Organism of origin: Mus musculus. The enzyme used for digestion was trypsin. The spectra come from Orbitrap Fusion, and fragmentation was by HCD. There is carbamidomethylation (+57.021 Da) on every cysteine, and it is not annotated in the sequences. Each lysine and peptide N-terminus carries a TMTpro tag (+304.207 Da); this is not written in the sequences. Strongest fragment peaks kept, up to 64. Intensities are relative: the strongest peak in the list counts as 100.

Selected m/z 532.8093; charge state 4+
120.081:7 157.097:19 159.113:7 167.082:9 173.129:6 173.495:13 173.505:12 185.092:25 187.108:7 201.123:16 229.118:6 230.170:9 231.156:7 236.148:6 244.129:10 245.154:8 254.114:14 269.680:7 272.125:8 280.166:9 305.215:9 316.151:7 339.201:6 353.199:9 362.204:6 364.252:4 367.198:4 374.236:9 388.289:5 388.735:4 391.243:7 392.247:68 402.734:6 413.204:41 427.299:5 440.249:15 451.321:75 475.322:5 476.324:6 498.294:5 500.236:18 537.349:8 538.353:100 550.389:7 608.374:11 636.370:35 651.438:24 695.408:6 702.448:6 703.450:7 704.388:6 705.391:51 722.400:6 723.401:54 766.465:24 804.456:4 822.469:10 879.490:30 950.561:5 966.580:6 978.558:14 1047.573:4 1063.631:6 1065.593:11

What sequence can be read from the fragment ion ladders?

Precursor m/z 532.8093, charge 4+, neutral mass 2127.208 Da.

y fragments, read from the C-terminus, starting with one water and one proton (19.018):
y1 451.321: +432.303 = K(+304.21)
y2 538.353: +87.032 = S
y3 651.438: +113.085 = L/I
y4 766.465: +115.027 = D
y6 966.580: +200.115 = maybe L/I + S, or T + V; order not shown
y7 1063.631: +97.051 = P
Subtracting the last y ion from MH+: 1064.58 = an unread stretch

b series, N-terminal end first, starting from the mass of a proton (1.007):
b1 392.247: +391.240 = S with the terminal +304.21
b3 636.370: +244.123 = maybe F + P, or L/I + M; order not shown
b4 723.401: +87.031 = S
b5 822.469: +99.068 = V
b6 879.490: +57.021 = G
b7 978.558: +99.068 = V
b8 1065.593: +87.035 = S

So far the sequence reads S(244.123 Da)SVGVSP(200.115 Da)DLSK, with masses in place of the unread parts. L = Leu or Ile.

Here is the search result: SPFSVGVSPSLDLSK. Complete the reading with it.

The gap of 244.123 is PF, calculated 244.121.
The gap of 200.115 is SL, calculated 200.116.
Peptide mass: 2127.207 Da (calculated).

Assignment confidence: near certain
Ion assignments:
ion	m/z
immonium F	120.081
internal VG	157.097
internal SV-CO	159.113
internal SP-H2O	167.082
internal SL-CO	173.129
internal SP	185.092
internal SV	187.108
internal SL	201.123
internal LD	229.118
internal SVG	244.129
internal SPS-H2O	254.114
y2^2	269.680
internal SPS	272.125
cleaved tag	305.215
internal SLD	316.151
a1	364.252
b1	392.247
internal PSLD	413.204
y1	451.321
y2	538.353
a3	608.374
b3	636.370
y3	651.438
a4	695.408
b4-H2O	705.391
b4	723.401
y4	766.465
b5-H2O	804.456
b5	822.469
b6	879.490
a7	950.561
y6	966.580
b7	978.558
b8-H2O	1047.573
y7	1063.631
b8	1065.593